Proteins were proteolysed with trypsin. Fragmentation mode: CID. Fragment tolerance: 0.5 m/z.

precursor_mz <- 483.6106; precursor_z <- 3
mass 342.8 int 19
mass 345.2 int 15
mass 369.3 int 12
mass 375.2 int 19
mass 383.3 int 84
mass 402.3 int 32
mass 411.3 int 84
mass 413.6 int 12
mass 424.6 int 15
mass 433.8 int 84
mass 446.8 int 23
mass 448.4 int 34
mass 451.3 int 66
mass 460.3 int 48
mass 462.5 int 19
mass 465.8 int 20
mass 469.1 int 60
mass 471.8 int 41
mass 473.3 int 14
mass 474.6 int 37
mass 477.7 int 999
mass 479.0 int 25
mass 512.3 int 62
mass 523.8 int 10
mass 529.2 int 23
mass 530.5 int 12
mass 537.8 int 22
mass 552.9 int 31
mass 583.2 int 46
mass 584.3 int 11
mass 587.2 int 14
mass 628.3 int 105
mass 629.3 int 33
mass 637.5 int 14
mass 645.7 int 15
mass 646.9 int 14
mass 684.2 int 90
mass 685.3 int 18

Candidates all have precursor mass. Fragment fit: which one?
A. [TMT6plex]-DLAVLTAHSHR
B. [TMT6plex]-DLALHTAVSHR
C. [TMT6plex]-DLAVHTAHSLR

C. b and y ions matched in the spectrum: 7 for A, 5 for B and 16 for C.

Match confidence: very high, 99%
Peaks accounted for:
383.3,b5^2+
411.3,y7^2+
433.8,b6^2+
477.7,precursor-18^3+
512.3,y4
529.2,b3
537.8,b8^2+
552.9,y10^2+
583.2,y5
584.3,y5 isotope
628.3,b4
629.3,b4 isotope
684.2,y6
685.3,y6 isotope